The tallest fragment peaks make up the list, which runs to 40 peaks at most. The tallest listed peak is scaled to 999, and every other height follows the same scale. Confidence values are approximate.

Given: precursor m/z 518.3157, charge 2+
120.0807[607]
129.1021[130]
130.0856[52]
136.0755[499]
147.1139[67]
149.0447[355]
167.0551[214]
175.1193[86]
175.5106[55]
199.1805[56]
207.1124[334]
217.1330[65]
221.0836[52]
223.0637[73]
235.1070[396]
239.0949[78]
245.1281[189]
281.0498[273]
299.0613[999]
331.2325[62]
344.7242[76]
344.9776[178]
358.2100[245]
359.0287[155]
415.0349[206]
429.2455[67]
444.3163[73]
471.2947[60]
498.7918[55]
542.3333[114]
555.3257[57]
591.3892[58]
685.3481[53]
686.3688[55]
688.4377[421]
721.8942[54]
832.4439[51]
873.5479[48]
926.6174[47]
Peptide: YAIPFILAK - 99%
Mods: none | Calculated monoisotopic mass: 1034.6165 Da | Precursor mass error: +0.4 ppm | Share of listed intensity explained: 49% | Bond coverage: 6 of 8 | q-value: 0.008 | Observed mass: 1034.617 Da | Stretches of unproven order: Y1-A2, L7-A8
Ion assignments:
ion	m/z
immonium F	120.0807
immonium Y	136.0755
y6	688.4377
b2	235.1070
a2	207.1124
IPF internal	358.2100
y1-H2O	129.1021
PFILA internal	542.3333
y6^2	344.7242
y4	444.3163
AIPF internal	429.2455
y1	147.1139
y3	331.2325
IPFI internal	471.2947
y5	591.3892
y1-NH3	130.0856

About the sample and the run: The protease here was trypsin. The data come from Q Exactive HF.